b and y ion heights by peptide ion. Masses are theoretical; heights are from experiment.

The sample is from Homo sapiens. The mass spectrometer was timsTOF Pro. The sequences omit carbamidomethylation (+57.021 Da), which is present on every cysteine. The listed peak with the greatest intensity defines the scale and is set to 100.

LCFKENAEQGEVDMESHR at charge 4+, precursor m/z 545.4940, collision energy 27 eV
> 264.630 / 88% = y4(2+)
> 274.122 / 35% = b2
> 312.178 / 48% = y2
> 330.150 / 50% = y5(2+)
> 387.664 / 61% = y6(2+)
> 399.210 / 91% = y3
> 421.190 / 39% = b3
> 437.198 / 38% = y7(2+)
> 496.729 / 71% = b8(2+)
> 501.719 / 47% = y8(2+)
> 528.253 / 59% = y4
> 530.230 / 35% = y9(2+)
> 560.758 / 48% = b9(2+)
> 589.269 / 82% = b10(2+)
> 658.780 / 44% = y11(2+)
> 659.293 / 40% = y5
> 678.328 / 30% = b5
> 774.320 / 100% = y6
> 792.371 / 47% = b6
> 863.408 / 41% = b7
> 873.388 / 49% = y7
> 992.451 / 8% = b8
> 1002.431 / 42% = y8
> 1033.439 / 22% = y17(2+)
> 1059.452 / 9% = y9
> 1120.509 / 56% = b9
> 1177.531 / 8% = b10

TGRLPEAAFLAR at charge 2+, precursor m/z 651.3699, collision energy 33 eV
> 315.178 / 51% = b3
> 428.262 / 29% = b4
> 648.383 / 53% = y6
> 654.357 / 56% = b6
> 796.431 / 69% = b8
> 874.478 / 87% = y8
> 987.562 / 80% = y9
> 1056.584 / 100% = b10
> 1127.621 / 56% = b11

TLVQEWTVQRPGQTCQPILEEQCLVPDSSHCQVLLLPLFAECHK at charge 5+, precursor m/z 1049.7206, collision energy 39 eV
> 215.139 / 25% = b2
> 501.247 / 50% = y8(2+)
> 571.309 / 65% = b5
> 614.331 / 99% = y10(2+)
> 621.336 / 57% = b10(2+)
> 644.282 / 50% = y5
> 757.388 / 37% = b6
> 812.926 / 24% = b14(2+)
> 956.970 / 77% = b16(2+)
> 957.504 / 39% = b8
> 1001.487 / 41% = y8
> 1062.039 / 26% = b18(2+)
> 1077.527 / 100% = y18(2+)
> 1085.563 / 10% = b9
> 1114.571 / 36% = y9
> 1118.581 / 69% = b19(2+)
> 1126.054 / 50% = y19(2+)
> 1175.588 / 85% = y20(2+)
> 1232.130 / 36% = y21(2+)
> 1241.664 / 44% = b10
> 1247.623 / 36% = b21(2+)
> 1312.145 / 42% = y22(2+)
> 1376.174 / 37% = y23(2+)
> 1391.668 / 63% = b23(2+)
> 1497.744 / 64% = b25(2+)
> 1505.217 / 44% = y25(2+)

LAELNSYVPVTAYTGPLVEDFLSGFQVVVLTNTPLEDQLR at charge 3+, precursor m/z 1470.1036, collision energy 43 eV
> 288.203 / 63% = y2
> 531.289 / 57% = y4
> 628.330 / 15% = b6
> 660.331 / 28% = y5
> 791.393 / 76% = b7
> 870.468 / 100% = y7
> 890.462 / 79% = b8
> 936.515 / 94% = y16(2+)
> 971.516 / 79% = y8
> 1008.542 / 63% = y18(2+)
> 1065.084 / 81% = y19(2+)
> 1085.559 / 65% = y9
> 1086.583 / 35% = b10
> 1186.606 / 37% = y10
> 1187.631 / 54% = b11
> 1258.668 / 50% = b12
> 1260.653 / 29% = y22(2+)
> 1299.690 / 79% = y11
> 1398.759 / 72% = y12
> 1421.731 / 29% = b13
> 1443.766 / 26% = y26(2+)
> 1494.290 / 100% = y27(2+)
> 1497.827 / 13% = y13
> 1522.779 / 15% = b14
> 1579.800 / 15% = b15
> 1596.896 / 32% = y14
> 1611.340 / 19% = y29(2+)
> 1661.864 / 31% = y30(2+)

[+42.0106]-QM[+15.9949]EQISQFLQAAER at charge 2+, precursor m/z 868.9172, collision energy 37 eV
> 304.162 / 37% = y2
> 375.199 / 48% = y3
> 446.236 / 72% = y4
> 574.294 / 100% = y5
> 687.378 / 58% = y6
> 834.447 / 28% = y7
> 962.505 / 48% = y8
> 1049.537 / 10% = y9
> 1162.621 / 24% = y10
> 1290.680 / 30% = y11
> 1419.723 / 72% = y12

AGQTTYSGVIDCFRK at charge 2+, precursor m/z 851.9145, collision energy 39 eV
> 303.214 / 88% = y2
> 358.172 / 82% = b4
> 450.282 / 40% = y3
> 610.313 / 82% = y4
> 622.283 / 56% = b6
> 709.315 / 26% = b7
> 725.340 / 92% = y5
> 766.337 / 100% = b8
> 838.424 / 51% = y6
> 865.405 / 68% = b9
> 937.492 / 53% = y7
> 978.489 / 31% = b10
> 994.514 / 79% = y8
> 1081.546 / 79% = y9
> 1244.609 / 79% = y10
> 1345.657 / 83% = y11
> 1446.705 / 12% = y12

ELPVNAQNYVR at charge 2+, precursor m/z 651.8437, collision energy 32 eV
> 340.187 / 58% = b3
> 437.251 / 72% = y3
> 551.294 / 100% = y4
> 553.298 / 65% = b5
> 679.352 / 46% = y5
> 750.389 / 42% = y6
> 752.394 / 48% = b7
> 864.432 / 81% = y7
> 866.437 / 10% = b8
> 963.501 / 76% = y8
> 1060.553 / 92% = y9

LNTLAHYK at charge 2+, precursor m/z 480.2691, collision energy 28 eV
> 228.134 / 66% = b2
> 310.176 / 29% = y2
> 329.182 / 100% = b3
> 447.235 / 21% = y3
> 518.272 / 45% = y4
> 631.356 / 46% = y5
> 732.404 / 54% = y6
> 813.425 / 45% = b7
> 846.447 / 63% = y7

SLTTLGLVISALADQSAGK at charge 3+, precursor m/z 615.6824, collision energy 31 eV
> 302.171 / 18% = b3
> 605.289 / 100% = y6
> 676.326 / 55% = y7
> 789.410 / 82% = y8
> 947.479 / 98% = y10
> 1060.563 / 66% = y11
> 1159.632 / 14% = y12